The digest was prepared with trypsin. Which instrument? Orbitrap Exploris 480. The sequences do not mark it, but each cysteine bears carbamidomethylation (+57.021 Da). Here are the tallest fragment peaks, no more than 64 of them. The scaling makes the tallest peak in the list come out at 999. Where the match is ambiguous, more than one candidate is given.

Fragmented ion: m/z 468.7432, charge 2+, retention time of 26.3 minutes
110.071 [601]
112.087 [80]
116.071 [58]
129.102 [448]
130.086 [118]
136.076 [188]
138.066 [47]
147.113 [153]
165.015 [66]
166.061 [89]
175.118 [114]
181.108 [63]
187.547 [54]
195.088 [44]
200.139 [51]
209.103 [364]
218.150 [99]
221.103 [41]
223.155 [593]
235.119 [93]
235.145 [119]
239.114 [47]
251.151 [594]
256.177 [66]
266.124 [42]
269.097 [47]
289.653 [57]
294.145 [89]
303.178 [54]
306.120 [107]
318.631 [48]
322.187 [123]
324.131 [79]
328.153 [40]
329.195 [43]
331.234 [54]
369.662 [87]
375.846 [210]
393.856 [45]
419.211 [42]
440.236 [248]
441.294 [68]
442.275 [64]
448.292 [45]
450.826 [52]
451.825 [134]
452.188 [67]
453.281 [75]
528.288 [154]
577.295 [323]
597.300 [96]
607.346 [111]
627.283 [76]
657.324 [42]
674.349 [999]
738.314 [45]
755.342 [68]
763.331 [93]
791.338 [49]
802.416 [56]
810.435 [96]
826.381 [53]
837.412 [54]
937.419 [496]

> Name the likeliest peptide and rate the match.
VYPHHAGR
How sure: secure

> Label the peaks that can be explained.
mz,ion
110.071,immonium H
112.087,immonium R-17
136.076,immonium Y
175.118,y1
235.145,a2
266.124,int(HAG)
303.178,y3
419.211,y7^2
440.236,y4
577.295,y5
657.324,y6-17
674.349,y6
837.412,y7

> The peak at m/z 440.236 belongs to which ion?
m/z 440.236, ion y4, the last 4 residues (HAGR), charge 1+.

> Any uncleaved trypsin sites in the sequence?
Zero missed sites.